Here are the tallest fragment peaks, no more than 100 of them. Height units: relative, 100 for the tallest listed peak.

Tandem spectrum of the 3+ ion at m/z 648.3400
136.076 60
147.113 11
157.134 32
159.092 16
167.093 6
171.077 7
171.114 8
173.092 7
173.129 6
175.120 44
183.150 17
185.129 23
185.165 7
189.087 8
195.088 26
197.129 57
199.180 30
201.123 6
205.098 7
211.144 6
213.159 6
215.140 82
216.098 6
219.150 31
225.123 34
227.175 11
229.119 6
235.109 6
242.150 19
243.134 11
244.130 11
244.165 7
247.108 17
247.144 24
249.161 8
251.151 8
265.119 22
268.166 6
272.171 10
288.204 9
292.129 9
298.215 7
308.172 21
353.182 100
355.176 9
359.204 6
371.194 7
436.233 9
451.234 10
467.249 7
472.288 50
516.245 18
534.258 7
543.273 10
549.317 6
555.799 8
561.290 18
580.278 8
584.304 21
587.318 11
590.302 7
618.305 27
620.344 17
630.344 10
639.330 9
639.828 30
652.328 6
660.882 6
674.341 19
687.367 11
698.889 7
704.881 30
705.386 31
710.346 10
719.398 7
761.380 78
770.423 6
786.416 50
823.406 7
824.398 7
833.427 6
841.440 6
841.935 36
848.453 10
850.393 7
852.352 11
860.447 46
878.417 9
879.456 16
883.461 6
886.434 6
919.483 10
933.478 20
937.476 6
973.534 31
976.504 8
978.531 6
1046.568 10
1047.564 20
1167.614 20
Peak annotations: {"y1 +R": 175.120, "y2 +P": 272.171, "y3 +S": 359.204, "y4 +L": 472.288, "y5 +D": 587.318, "y6 +S": 674.341, "y7 +S": 761.380, "y8 +V": 860.447, "y9 +L": 973.534, "y10(2+) +H": 555.799, "y11 +G": 1167.614, "y11(2+)": 584.304, "y13(2+) +LQ": 704.881, "y14(2+) +Y": 786.416, "b2 +EL": 243.134, "b3 +Q": 371.194, "b4 +Y": 534.258, "y12-H2O(2+)": 639.330, "y12-NH3(2+)": 639.828, "y15-H2O(2+)": 841.440, "y15-NH3(2+)": 841.935, "b2-H2O": 225.123, "b3-H2O": 353.182, "b4-H2O": 516.245, "a2": 215.140, "int GH-CO": 167.093, "int LS-CO": 173.129, "int LV-CO": 185.165, "int GH": 195.088, "int LS": 201.123, "int LV": 213.159, "int DL": 229.119, "int LQ": 242.150, "int HL": 251.151, "int QY": 292.129, "int GHL": 308.172, "int LQGH": 436.233, "immonium Y": 136.076, "y13(2+) 13C": 705.386}
Assignment: ELQYLQGHLVSSDLSPR via the M+1 peak [probable, 90%]
Chemical formula: C85H136N24O28; Calculated monoisotopic mass: 1940.9956 Da; Cleavages seen: 14 of 16; Taxon: Homo sapiens; Measured neutral mass: 1941.998 Da (M+1 peak); Order taken from the database: E1-L2, L5-Q6

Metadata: Sample from Homo sapiens. Recorded for this sample: strain: UT-7; material: cultured cells; fraction: SCX fraction 4; method: Q Exactive, label-free. Proteolysis: trypsin. Fragmentation type: HCD.